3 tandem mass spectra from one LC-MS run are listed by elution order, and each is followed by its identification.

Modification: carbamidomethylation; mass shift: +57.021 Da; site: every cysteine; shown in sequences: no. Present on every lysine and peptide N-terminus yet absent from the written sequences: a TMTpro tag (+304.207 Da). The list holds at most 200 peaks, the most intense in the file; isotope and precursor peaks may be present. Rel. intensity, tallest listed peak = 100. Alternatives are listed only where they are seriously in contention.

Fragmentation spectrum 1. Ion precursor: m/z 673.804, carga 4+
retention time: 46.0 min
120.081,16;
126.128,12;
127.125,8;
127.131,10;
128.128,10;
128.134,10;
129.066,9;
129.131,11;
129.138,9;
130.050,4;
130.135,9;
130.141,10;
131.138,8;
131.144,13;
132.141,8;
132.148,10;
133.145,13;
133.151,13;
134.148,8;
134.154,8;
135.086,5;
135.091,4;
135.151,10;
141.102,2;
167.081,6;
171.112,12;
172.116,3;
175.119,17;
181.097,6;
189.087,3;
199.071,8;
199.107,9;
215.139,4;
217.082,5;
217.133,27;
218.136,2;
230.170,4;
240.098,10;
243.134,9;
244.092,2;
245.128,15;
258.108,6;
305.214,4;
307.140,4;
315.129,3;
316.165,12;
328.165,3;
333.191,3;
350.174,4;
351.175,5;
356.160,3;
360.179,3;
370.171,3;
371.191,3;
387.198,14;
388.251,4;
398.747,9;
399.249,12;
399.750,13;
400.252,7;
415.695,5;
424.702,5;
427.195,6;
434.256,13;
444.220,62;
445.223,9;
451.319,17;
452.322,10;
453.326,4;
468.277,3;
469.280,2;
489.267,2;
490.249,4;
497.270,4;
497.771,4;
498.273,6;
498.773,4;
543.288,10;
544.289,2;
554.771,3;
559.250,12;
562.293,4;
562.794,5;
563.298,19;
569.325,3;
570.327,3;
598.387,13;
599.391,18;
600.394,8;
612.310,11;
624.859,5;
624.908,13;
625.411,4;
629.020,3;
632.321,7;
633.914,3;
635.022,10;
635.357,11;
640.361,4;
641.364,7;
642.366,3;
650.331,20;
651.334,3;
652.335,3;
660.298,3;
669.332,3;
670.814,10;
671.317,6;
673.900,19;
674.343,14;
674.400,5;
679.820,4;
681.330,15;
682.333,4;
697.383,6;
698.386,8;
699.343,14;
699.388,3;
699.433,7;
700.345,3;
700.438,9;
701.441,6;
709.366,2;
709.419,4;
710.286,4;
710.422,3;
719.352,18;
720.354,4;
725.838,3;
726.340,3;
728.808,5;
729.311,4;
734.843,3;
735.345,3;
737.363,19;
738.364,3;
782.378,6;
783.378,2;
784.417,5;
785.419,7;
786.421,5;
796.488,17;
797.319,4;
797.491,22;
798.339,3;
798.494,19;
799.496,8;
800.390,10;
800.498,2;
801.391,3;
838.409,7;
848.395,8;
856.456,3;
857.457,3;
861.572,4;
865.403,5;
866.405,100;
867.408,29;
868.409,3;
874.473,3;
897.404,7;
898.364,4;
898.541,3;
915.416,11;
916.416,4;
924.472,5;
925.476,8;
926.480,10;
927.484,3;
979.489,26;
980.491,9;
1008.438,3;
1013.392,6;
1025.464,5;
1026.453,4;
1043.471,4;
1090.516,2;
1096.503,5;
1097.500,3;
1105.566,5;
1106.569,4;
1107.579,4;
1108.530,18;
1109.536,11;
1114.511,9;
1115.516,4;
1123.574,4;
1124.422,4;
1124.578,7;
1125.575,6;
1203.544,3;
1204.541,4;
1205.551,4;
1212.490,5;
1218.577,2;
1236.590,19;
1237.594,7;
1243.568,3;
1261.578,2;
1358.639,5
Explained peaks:
175.12,y(1) +R
387.20,y(3) +PD
444.22,y(4) +G
543.29,y(5) +V
710.29,y(6) +S[Phospho]
797.32,y(7) +S
898.36,y(8) +T
1013.39,y(9) +D
1212.49,y(11) +AQ
728.81,y(13) 2+ +PF
434.26,b(1) +E
563.30,b(2) +E
650.33,b(3) +S
737.36,b(4) +S
866.41,b(5) +E
979.49,b(6) +L
1108.53,b(7) +E
1236.59,b(8) +Q
370.17,y(3)-NH3
427.20,y(4)-NH3
612.31,y(6)-H3PO4
699.34,y(7)-H3PO4
350.17,y(7)-H3PO4 2+
800.39,y(8)-H3PO4
915.42,y(9)-H3PO4
1043.47,y(10)-H3PO4
1124.42,y(10)-NH3
1114.51,y(11)-H3PO4
1261.58,y(12)-H3PO4
1358.64,y(13)-H3PO4
679.82,y(13)-H3PO4 2+
632.32,b(3)-H2O
719.35,b(4)-H2O
848.40,b(5)-H2O
1090.52,b(7)-H2O
1218.58,b(8)-H2O
709.37,a(4)
838.41,a(5)
189.09,int(TS)
199.07,int(ES-H2O)
215.14,int(EL-CO)
217.08,int(ES)
217.13,int(PF-CO)
240.10,int(EQ-H2O)
243.13,int(EL)
244.09,int(QD)
245.13,int(PF)
258.11,int(EQ)
315.13,int(AQD)
316.17,int(PFA)
371.19,int(LEQ)
559.25,int(PFAQD)
660.30,int(PFAQDT)
120.08,F immonium
305.21,intact tag
126.13,reporter ion
127.13,reporter ion
127.13,reporter ion
128.13,reporter ion
128.13,reporter ion
129.13,reporter ion
129.14,reporter ion
130.14,reporter ion
130.14,reporter ion
131.14,reporter ion
131.14,reporter ion
132.14,reporter ion
132.15,reporter ion
133.15,reporter ion
133.15,reporter ion
134.15,reporter ion
134.15,reporter ion
135.15,reporter ion
218.14,int(PF-CO) iso1
445.22,y(4) iso1
544.29,y(5) iso1
651.33,b(3) iso1
652.34,b(3) iso2
700.35,y(7)-H3PO4 iso1
720.35,b(4)-H2O iso1
729.31,y(13) 2+ iso1
738.36,b(4) iso1
801.39,y(8)-H3PO4 iso1
867.41,b(5) iso1
868.41,b(5) iso2
916.42,y(9)-H3PO4 iso1
980.49,b(6) iso1
1109.54,b(7) iso1
1115.52,y(11)-H3PO4 iso1
1237.59,b(8) iso1
Candidate: EESSELEQPFAQDTSS[Phospho]VGPDR (near certain, 98%)
Calculated mass: 2691.1874 Da

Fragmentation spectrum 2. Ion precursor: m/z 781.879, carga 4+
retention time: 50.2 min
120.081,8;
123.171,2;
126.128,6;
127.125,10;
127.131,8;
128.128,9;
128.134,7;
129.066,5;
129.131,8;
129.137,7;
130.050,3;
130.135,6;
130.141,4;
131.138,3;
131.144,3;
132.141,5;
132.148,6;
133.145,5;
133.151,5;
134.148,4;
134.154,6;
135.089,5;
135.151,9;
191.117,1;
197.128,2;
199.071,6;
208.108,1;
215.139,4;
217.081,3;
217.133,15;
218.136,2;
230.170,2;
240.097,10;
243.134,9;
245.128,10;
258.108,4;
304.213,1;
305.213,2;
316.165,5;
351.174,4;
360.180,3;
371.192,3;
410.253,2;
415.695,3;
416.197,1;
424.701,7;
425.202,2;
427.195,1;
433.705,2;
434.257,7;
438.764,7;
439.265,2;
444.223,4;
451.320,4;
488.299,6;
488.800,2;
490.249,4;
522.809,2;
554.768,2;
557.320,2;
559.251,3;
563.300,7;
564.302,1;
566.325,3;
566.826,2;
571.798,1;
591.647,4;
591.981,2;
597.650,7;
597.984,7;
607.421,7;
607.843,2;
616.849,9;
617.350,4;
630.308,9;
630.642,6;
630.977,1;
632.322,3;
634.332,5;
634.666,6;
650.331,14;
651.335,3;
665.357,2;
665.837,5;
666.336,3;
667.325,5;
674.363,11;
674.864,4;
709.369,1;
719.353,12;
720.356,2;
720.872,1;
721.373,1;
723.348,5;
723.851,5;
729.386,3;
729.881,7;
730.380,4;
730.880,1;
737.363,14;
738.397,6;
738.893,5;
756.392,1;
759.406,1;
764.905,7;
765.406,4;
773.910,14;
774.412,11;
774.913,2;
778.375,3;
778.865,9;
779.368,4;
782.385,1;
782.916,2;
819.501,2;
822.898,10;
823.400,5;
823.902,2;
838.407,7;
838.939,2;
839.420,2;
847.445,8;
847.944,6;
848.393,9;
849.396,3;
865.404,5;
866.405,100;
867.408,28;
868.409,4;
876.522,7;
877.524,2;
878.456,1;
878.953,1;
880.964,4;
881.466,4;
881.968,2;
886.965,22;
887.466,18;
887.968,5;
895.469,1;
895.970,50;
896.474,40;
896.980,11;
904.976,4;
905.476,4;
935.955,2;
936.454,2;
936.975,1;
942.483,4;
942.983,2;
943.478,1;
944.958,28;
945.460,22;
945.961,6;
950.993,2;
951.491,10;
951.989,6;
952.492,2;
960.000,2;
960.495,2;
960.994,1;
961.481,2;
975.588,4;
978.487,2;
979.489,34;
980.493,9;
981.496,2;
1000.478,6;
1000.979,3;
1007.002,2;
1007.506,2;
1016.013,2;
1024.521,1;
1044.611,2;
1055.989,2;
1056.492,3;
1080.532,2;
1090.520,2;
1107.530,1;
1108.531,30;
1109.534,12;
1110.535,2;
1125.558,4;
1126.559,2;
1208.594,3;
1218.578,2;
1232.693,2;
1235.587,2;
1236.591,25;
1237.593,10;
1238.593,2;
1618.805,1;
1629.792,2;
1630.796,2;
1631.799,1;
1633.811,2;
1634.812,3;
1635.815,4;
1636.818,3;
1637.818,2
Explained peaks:
451.32,y(1) +K
607.42,y(2) +R
304.21,y(2) 2+
819.50,y(4) +PD
410.25,y(4) 2+
876.52,y(5) +G
438.76,y(5) 2+
975.59,y(6) +V
488.30,y(6) 2+
571.80,y(7) 2+ +S[Phospho]
665.84,y(9) 2+ +TS
444.22,y(9) 3+
723.35,y(10) 2+ +D
822.90,y(12) 2+ +AQ
944.96,y(14) 2+ +PF
630.31,y(14) 3+
434.26,b(1) +E
563.30,b(2) +E
650.33,b(3) +S
737.36,b(4) +S
866.41,b(5) +E
979.49,b(6) +L
1108.53,b(7) +E
1236.59,b(8) +Q
1044.61,y(7)-H3PO4
1125.56,y(7)-NH3
522.81,y(7)-H3PO4 2+
566.33,y(8)-H3PO4 2+
1232.69,y(9)-H3PO4
616.85,y(9)-H3PO4 2+
674.36,y(10)-H3PO4 2+
738.40,y(11)-H3PO4 2+
778.38,y(11)-H2O 2+
778.87,y(11)-NH3 2+
773.91,y(12)-H3PO4 2+
847.45,y(13)-H3PO4 2+
895.97,y(14)-H3PO4 2+
935.96,y(14)-H2O 2+
936.45,y(14)-NH3 2+
960.00,y(15)-H3PO4 2+
1000.48,y(15)-NH3 2+
1024.52,y(16)-H3PO4 2+
632.32,b(3)-H2O
719.35,b(4)-H2O
848.39,b(5)-H2O
961.48,b(6)-H2O
1090.52,b(7)-H2O
1218.58,b(8)-H2O
709.37,a(4)
838.41,a(5)
951.49,a(6)
1080.53,a(7)
1208.59,a(8)
199.07,int(ES-H2O)
215.14,int(EL-CO)
217.08,int(ES)
217.13,int(PF-CO)
240.10,int(EQ-H2O)
243.13,int(EL)
245.13,int(PF)
258.11,int(EQ)
316.17,int(PFA)
371.19,int(LEQ)
559.25,int(PFAQD)
120.08,F immonium
305.21,intact tag
126.13,reporter ion
127.13,reporter ion
127.13,reporter ion
128.13,reporter ion
128.13,reporter ion
129.13,reporter ion
129.14,reporter ion
130.14,reporter ion
130.14,reporter ion
131.14,reporter ion
131.14,reporter ion
132.14,reporter ion
132.15,reporter ion
133.15,reporter ion
133.15,reporter ion
134.15,reporter ion
134.15,reporter ion
135.15,reporter ion
218.14,int(PF-CO) iso1
439.27,y(5) 2+ iso1
488.80,y(6) 2+ iso1
564.30,b(2) iso1
566.83,y(8)-H3PO4 2+ iso1
617.35,y(9)-H3PO4 2+ iso1
630.64,y(14) 3+ iso1
630.98,y(14) 3+ iso2
651.34,b(3) iso1
666.34,y(9) 2+ iso1
674.86,y(10)-H3PO4 2+ iso1
720.36,b(4)-H2O iso1
723.85,y(10) 2+ iso1
738.89,y(11)-H3PO4 2+ iso1
774.41,y(12)-H3PO4 2+ iso1
774.91,y(12)-H3PO4 2+ iso2
779.37,y(11)-NH3 2+ iso1
823.40,y(12) 2+ iso1
823.90,y(12) 2+ iso2
847.94,y(13)-H3PO4 2+ iso1
849.40,b(5)-H2O iso1
867.41,b(5) iso1
868.41,b(5) iso2
877.52,y(5) iso1
896.47,y(14)-H3PO4 2+ iso1
896.98,y(14)-H3PO4 2+ iso2
945.46,y(14) 2+ iso1
945.96,y(14) 2+ iso2
952.49,a(6) iso1
960.50,y(15)-H3PO4 2+ iso1
960.99,y(15)-H3PO4 2+ iso2
980.49,b(6) iso1
981.50,b(6) iso2
1000.98,y(15)-NH3 2+ iso1
1109.53,b(7) iso1
1110.54,b(7) iso2
1126.56,y(7)-NH3 iso1
1237.59,b(8) iso1
1238.59,b(8) iso2
Candidate: EESSELEQPFAQDTSS[Phospho]VGPDRK (very likely, 95%)
Calculated mass: 3123.4895 Da

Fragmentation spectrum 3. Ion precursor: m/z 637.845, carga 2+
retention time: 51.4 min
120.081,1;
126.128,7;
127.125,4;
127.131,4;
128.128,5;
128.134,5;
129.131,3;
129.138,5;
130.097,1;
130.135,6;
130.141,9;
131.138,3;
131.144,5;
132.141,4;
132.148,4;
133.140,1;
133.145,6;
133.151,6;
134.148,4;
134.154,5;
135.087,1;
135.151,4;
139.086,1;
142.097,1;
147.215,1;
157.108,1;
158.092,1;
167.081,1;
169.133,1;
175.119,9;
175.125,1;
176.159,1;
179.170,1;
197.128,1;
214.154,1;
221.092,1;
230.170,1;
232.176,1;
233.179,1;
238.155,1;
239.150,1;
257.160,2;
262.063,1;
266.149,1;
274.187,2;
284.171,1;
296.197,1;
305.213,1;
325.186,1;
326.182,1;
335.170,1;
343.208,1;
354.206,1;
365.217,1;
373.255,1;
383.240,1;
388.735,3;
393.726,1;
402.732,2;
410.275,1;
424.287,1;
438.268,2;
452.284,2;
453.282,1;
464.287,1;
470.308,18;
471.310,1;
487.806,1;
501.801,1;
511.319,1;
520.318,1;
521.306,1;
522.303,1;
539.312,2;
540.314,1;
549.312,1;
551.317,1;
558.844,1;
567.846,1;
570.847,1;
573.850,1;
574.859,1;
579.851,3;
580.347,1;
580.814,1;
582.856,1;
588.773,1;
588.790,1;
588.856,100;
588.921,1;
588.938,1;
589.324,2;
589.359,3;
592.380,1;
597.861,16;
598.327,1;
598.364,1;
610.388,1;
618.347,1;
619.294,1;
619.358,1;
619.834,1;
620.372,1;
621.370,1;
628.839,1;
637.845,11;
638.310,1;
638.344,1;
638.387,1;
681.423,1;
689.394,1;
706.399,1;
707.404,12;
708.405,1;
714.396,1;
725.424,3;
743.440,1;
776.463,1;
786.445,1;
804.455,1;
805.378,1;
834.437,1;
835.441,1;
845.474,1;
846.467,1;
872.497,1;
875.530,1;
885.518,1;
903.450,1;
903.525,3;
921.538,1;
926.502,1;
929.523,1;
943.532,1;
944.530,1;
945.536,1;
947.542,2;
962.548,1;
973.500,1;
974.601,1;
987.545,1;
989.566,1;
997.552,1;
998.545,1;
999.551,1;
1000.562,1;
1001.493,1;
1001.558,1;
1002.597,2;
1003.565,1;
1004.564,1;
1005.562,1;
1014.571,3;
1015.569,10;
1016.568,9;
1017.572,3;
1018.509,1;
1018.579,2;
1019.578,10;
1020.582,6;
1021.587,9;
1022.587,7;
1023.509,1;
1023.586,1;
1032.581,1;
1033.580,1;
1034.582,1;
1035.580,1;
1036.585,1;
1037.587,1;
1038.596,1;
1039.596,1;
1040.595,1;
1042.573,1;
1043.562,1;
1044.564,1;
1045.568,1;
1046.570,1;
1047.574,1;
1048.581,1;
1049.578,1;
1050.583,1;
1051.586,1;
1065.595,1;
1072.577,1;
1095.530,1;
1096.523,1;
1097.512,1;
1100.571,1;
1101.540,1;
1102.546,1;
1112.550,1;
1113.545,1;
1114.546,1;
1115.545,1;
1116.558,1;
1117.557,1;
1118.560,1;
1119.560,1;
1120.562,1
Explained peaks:
175.12,y(1) +R
274.19,y(2) +V
373.26,y(3) +V
470.31,y(4) +P
452.28,b(1) +F
539.31,b(2) +S
805.38,b(4) +VS[Phospho]
1001.49,b(6) +PV
1100.57,b(7) +V
157.11,y(1)-H2O
158.09,y(1)-NH3
257.16,y(2)-NH3
453.28,y(4)-NH3
619.29,y(5)-H2O
725.42,y(7)-H3PO4
521.31,b(2)-H2O
620.37,b(3)-H2O
707.40,b(4)-H3PO4
804.46,b(5)-H3PO4
903.53,b(6)-H3PO4
1002.60,b(7)-H3PO4
424.29,a(1)
511.32,a(2)
610.39,a(3)
973.50,a(6)
1072.58,a(7)
588.86,prec-H3PO4 2+
628.84,prec-H2O 2+
637.85,prec 2+
169.13,int(PV-CO)
197.13,int(PV)
296.20,int(PVV)
120.08,F immonium
305.21,intact tag
126.13,reporter ion
127.13,reporter ion
127.13,reporter ion
128.13,reporter ion
128.13,reporter ion
129.13,reporter ion
129.14,reporter ion
130.14,reporter ion
130.14,reporter ion
131.14,reporter ion
131.14,reporter ion
132.14,reporter ion
132.15,reporter ion
133.14,reporter ion
133.15,reporter ion
133.15,reporter ion
134.15,reporter ion
134.15,reporter ion
135.15,reporter ion
471.31,y(4) iso1
540.31,b(2) iso1
621.37,b(3)-H2O iso1
638.34,prec 2+ iso1
708.41,b(4)-H3PO4 iso1
Candidate: FSVS[Phospho]PVVR (near certain, 99%)
Calculated mass: 1273.6756 Da
Source protein: Elongation factor 2 (EEF2, P13639)
Residues: 499-506

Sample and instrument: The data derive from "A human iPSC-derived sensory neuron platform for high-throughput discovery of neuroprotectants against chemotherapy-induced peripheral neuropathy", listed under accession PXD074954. The sample comes from Homo sapiens. The sample: run type: fraction series; extract: Fe-NTA phosphopeptide enrichment; fraction: 17. The enzyme used for digestion was trypsin. The instrument in this experiment was Orbitrap Ascend; ions were fragmented by HCD.